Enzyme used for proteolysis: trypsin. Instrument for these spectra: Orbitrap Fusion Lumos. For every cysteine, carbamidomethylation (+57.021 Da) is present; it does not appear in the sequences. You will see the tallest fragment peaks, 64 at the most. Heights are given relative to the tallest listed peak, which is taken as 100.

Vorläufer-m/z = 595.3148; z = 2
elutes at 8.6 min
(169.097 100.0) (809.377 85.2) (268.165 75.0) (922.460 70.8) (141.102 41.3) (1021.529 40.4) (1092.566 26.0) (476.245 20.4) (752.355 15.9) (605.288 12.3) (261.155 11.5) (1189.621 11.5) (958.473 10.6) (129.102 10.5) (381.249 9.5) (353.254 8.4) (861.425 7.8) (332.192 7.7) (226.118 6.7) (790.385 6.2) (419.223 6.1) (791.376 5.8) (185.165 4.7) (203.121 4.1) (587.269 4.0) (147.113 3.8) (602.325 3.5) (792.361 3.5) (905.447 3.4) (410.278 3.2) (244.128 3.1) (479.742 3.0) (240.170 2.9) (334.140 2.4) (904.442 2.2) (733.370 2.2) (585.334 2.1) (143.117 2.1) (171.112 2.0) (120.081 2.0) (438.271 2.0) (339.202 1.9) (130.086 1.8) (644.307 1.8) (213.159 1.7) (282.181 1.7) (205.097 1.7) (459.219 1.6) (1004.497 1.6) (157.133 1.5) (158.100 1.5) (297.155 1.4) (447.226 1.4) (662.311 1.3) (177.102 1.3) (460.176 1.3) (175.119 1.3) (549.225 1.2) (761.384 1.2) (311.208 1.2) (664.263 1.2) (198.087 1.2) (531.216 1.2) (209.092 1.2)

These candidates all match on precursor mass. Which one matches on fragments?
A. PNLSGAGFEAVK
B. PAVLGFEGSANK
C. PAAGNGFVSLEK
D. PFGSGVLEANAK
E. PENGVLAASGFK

Option B.

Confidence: 99%
Annotation: y1 = 147.113, y2 = 261.155, y3 = 332.192, y4 = 419.223, y5 = 476.245, y6 = 605.288, y7 = 752.355, y8 = 809.377, y9 = 922.460, y10 = 1021.529, y11 = 1092.566, b2 = 169.097, b3 = 268.165, b4 = 381.249, b5 = 438.271, b6 = 585.334, y1-H2O = 129.102, y1-NH3 = 130.086, y2-NH3 = 244.128, y5-NH3 = 459.219, y9-H2O = 904.442, y10-NH3 = 1004.497, a2 = 141.102, a3 = 240.170, a4 = 353.254, a5 = 410.278, p = 1189.621, internal AV-CO = 143.117, internal AV = 171.112, internal GF-CO = 177.102, internal VL-CO = 185.165, internal GF = 205.097, internal VL = 213.159, internal GFE = 334.140, internal LGFE = 447.226, imm F = 120.081